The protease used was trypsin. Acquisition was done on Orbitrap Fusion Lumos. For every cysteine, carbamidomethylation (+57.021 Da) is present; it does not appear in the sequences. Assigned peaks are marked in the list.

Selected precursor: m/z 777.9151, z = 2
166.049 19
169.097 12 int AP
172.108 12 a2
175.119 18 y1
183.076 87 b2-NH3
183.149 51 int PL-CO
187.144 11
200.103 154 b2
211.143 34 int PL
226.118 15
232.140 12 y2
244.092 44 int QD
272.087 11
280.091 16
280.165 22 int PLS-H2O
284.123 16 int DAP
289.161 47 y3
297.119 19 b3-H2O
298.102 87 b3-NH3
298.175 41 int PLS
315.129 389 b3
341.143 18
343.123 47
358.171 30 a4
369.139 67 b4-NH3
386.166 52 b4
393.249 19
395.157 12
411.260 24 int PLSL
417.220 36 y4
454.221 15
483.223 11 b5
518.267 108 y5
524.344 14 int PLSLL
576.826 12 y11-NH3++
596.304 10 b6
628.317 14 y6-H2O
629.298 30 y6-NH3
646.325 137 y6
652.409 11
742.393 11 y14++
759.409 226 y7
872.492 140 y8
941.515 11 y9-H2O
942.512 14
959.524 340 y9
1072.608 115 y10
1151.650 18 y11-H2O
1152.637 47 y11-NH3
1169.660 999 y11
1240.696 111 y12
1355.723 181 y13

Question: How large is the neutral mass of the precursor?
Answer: By the relation M = (m/z − 1.00728) × 2, M is 1553.816 Da.

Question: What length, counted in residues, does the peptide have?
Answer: A total of 15 residues.

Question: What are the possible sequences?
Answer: AQDAPLSLLQTQGGR, confident

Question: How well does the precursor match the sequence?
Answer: The calculated m/z comes out at 777.9154, for an error of -0.3 ppm.

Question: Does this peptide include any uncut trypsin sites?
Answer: Missed sites: 0.